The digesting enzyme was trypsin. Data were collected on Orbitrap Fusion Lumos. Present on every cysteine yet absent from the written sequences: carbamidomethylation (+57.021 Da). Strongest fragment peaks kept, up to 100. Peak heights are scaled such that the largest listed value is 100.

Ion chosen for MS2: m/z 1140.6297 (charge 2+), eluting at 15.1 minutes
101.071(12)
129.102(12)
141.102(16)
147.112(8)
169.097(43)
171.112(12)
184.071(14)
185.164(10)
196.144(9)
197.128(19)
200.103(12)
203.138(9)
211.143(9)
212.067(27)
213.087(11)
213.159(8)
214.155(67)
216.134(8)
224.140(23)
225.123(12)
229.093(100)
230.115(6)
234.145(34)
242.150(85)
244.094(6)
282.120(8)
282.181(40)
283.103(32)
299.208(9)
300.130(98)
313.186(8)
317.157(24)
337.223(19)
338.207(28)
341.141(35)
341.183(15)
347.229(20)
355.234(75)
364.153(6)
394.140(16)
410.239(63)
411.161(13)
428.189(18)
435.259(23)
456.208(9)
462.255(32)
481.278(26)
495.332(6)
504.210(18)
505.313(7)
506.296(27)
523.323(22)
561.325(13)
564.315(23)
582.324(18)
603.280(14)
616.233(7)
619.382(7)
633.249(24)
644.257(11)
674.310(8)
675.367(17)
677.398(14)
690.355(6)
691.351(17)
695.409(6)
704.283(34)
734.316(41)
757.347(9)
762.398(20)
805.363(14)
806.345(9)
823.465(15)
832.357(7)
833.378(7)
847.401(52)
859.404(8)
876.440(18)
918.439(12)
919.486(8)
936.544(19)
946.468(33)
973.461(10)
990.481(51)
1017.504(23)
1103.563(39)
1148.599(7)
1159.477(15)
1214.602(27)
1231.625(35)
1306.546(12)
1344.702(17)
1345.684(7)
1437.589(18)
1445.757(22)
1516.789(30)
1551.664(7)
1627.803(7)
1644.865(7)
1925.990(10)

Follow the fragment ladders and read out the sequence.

Taking the precursor at m/z 1140.6297 with its charge of 2+, we get a neutral mass of 2279.245 Da.

y-ion series, C-terminus onward, starting at 19.018 (water plus a proton):
y1 147.112: +128.094 = K
y2 234.145: +87.033 = S
y3 347.229: +113.084 = L/I
y4 462.255: +115.026 = D
y5 561.325: +99.070 = V
y6 675.367: +114.042 = N
y7 762.398: +87.031 = S
y8 876.440: +114.042 = N
y9 990.481: +114.041 = N
y10 1103.563: +113.082 = L/I
y11 1231.625: +128.062 = Q
y12 1344.702: +113.077 = L/I
y13 1445.757: +101.055 = T
y14 1516.789: +71.032 = A
y15 1644.865: +128.076 = Q
MH+ exceeds the last y ion by 635.39, corresponding to a gap of unknown composition

b ladder (N-terminus first), start = proton (1.007):
b2 242.150: +241.143 = a gap that fits L/I + Q (order open)
b3 355.234: +113.084 = L/I
b5 523.323: +168.089 = a gap that fits A + P (order open)
b(n) 936.544: +413.221 = a gap of unknown composition

Between the cleavages of b 523.323 and y 1644.865, by the precursor mass: 113.07 = L/I

Reading, N- to C-terminus: [241.143 Da]L[168.089 Da]LQATLQLNNSNVDLSK (unresolved stretches are given as masses). I and L are not distinguished.

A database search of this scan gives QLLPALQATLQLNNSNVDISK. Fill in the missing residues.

241.143 Da is QL, whose residues add up to 241.143.
168.089 Da is PA, whose residues add up to 168.090.
The peptide's calculated mass is 2279.249 Da.

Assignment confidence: confident
Ions assigned: a1 at 101.071, y1-H2O at 129.102, PA-CO internal at 141.102, y1 at 147.112, PA internal at 169.097, QA internal at 200.103, LP internal at 211.143, a2 at 214.155, y2-H2O at 216.134, b2-H2O at 224.140, b2-NH3 at 225.123, NN internal at 229.093, y2 at 234.145, b2 at 242.150, LPA internal at 282.181, ALQ internal at 313.186, b3-H2O at 337.223, b3-NH3 at 338.207, y3 at 347.229, b3 at 355.234, PALQ internal at 410.239, b4-NH3 at 435.259, y4 at 462.255, PALQA internal at 481.278, a5 at 495.332, b5-H2O at 505.313, b5-NH3 at 506.296, b5 at 523.323, y5 at 561.325, PALQAT internal at 582.324, b6-NH3 at 619.382, y6 at 675.367, y7 at 762.398, y8-NH3 at 859.404, y8 at 876.440, b9 at 936.544, y9-NH3 at 973.461, y9 at 990.481, y10 at 1103.563, y11-NH3 at 1214.602, y11 at 1231.625, y12 at 1344.702, y13 at 1445.757, y14 at 1516.789, y15 at 1644.865